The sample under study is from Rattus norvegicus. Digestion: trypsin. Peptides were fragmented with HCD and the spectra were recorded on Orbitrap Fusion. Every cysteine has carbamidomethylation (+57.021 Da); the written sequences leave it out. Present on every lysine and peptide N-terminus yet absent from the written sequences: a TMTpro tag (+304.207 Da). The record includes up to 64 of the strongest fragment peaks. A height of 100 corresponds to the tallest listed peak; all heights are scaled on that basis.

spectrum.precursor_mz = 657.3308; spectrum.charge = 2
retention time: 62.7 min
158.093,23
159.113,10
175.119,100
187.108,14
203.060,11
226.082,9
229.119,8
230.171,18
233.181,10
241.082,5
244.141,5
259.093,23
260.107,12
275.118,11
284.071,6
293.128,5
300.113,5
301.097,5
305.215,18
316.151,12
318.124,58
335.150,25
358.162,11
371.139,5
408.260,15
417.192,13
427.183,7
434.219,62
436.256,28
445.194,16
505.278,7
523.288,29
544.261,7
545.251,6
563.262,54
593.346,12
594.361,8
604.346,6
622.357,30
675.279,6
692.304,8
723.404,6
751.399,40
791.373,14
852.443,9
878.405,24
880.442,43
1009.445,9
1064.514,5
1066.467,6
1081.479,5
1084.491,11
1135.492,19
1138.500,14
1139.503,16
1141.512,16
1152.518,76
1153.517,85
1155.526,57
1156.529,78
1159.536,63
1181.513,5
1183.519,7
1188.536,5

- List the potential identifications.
  1. MSVEEVCR - secure

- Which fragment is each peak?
  175.119 y(1) +R | 335.150 y(2) +C | 434.219 y(3) +V | 563.262 y(4) +E | 692.304 y(5) +E | 791.373 y(6) +V | 878.405 y(7) +S | 436.256 b(1) +M | 523.288 b(2) +S | 622.357 b(3) +V | 751.399 b(4) +E | 880.442 b(5) +E | 158.093 y(1)-NH3 | 318.124 y(2)-NH3 | 417.192 y(3)-NH3 | 545.251 y(4)-H2O | 675.279 y(5)-NH3 | 505.278 b(2)-H2O | 604.346 b(3)-H2O | 408.260 a(1) | 594.361 a(3) | 723.404 a(4) | 852.443 a(5) | 159.113 internal SV-CO | 187.108 internal SV | 229.119 internal VE | 241.082 internal EE-H2O | 259.093 internal EE | 260.107 internal VC | 316.151 internal SVE | 358.162 internal VEE | 445.194 internal SVEE | 305.215 intact tag

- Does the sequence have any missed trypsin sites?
  Missed cleavages: none.

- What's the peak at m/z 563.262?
  What appears at m/z 563.262 is y(4), namely the last 4 residues (EVCR), charge 1+.

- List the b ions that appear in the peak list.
  b1, b2, b3, b4 and b5.

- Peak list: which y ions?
  y1, y2, y3, y4, y5, y6 and y7.